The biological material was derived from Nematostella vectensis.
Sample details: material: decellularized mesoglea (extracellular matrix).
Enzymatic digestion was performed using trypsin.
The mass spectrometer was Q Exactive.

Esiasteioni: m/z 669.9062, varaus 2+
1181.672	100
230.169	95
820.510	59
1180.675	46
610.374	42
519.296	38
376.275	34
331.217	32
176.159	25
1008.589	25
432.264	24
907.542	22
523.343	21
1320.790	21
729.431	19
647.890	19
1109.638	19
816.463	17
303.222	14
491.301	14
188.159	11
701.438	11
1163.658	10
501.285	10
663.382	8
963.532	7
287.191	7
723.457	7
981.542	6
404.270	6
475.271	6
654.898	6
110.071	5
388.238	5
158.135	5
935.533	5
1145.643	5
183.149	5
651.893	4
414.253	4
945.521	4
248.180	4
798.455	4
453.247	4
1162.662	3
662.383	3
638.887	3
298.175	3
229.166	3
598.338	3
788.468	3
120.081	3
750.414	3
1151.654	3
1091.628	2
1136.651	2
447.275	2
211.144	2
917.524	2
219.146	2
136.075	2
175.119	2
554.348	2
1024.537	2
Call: [+229.1629]-TTSPISFK[+229.1629] (99%)
Modifications: a TMT 6/10/11-plex tag on the N-terminus and a TMT 6/10/11-plex tag on K8; Formula: C56[13C]8H105N11[15N]2O17; Calculated mass: 1337.7960 Da; Intensity explained: 60%; Backbone bonds with an ion: 7 of 7; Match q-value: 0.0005; Source protein: VWFA domain-containing protein (NEMVEDRAFT_v1g207953, A7S7E3); Protein's organism: Nematostella vectensis
Fragment ions:
1181.672	100 n/a
230.169	95 intact tag
820.510	59 y5
1180.675	46 n/a
610.374	42 y3
519.296	38 b3
376.275	34 y1
331.217	32 b1
176.159	25 n/a
1008.589	25 y7
432.264	24 b2
907.542	22 y6
523.343	21 y2
1320.790	21 n/a
729.431	19 b5
647.890	19 n/a
1109.638	19 n/a
816.463	17 b6
303.222	14 a1
491.301	14 a3
188.159	11 n/a
701.438	11 a5
1163.658	10 n/a
501.285	10 b3-H2O
663.382	8 n/a
963.532	7 b7
287.191	7 n/a
723.457	7 y4
981.542	6 n/a
404.270	6 a2
475.271	6 n/a
654.898	6 n/a
110.071	5 n/a
388.238	5 n/a
158.135	5 n/a
935.533	5 a7
1145.643	5 n/a
183.149	5 int. PI-CO
651.893	4 n/a
414.253	4 b2-H2O
945.521	4 b7-H2O
248.180	4 n/a
798.455	4 b6-H2O
453.247	4 n/a
1162.662	3 n/a
662.383	3 n/a
638.887	3 n/a
298.175	3 int. SPI
229.166	3 n/a
598.338	3 b4-H2O
788.468	3 a6
120.081	3 Imm-F
750.414	3 n/a
1151.654	3 n/a
1091.628	2 n/a
1136.651	2 n/a
447.275	2 n/a
211.144	2 int. PI
917.524	2 n/a
219.146	2 n/a
136.075	2 n/a
175.119	2 n/a
554.348	2 n/a
1024.537	2 n/a